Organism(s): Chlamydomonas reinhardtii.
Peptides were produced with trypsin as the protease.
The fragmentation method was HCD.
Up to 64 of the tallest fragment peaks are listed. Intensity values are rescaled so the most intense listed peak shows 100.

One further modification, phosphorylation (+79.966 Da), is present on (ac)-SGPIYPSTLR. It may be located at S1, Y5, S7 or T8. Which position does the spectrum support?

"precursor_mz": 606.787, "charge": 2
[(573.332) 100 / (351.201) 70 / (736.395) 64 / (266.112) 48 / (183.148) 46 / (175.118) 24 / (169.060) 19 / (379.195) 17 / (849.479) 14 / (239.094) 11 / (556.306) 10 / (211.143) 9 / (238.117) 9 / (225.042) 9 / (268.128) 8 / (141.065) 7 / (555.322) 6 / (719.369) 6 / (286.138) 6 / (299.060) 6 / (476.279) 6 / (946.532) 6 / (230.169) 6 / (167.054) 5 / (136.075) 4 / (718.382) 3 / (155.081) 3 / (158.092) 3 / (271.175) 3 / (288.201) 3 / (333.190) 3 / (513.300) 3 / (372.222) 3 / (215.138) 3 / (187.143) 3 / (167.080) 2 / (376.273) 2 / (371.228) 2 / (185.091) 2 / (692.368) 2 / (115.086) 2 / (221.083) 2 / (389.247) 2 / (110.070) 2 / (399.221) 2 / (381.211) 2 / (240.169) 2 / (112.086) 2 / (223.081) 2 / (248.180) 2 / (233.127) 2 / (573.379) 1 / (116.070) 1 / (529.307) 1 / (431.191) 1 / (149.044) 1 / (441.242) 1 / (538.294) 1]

Result: site S1, (ac)-S(ph)GPIYPSTLR. y6 at 736.395, y7 at 849.479 and y8 at 946.532 can be explained by S1 but not by Y5. Placement on S1 fits y5 at 573.332, y6 at 736.395 and y7 at 849.479; placement on S7 does not. Putting the modification on S1 matches y5 at 573.332, y6 at 736.395 and y7 at 849.479; putting it on T8 does not.

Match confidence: near certain
Assignments:
y1: 175.118
y2: 288.201
y3: 389.247
y4: 476.279
y5: 573.332
y6: 736.395
y7: 849.479
y8: 946.532
y1-17: 158.092
y2-17: 271.175
y3-17: 372.222
y5-18: 555.322
y5-17: 556.306
y6-18: 718.382
y6-17: 719.369
b2-98: 169.060
b3-98: 266.112
b4-98: 379.195
int(GP): 155.081
int(PS-18): 167.080
int(PI-28): 183.148
int(PS): 185.091
int(TL-28): 187.143
int(PI): 211.143
int(TL): 215.138
int(PST-18): 268.128
int(PST): 286.138
int(PSTL): 399.221
immonium R-17: 112.086
immonium Y: 136.075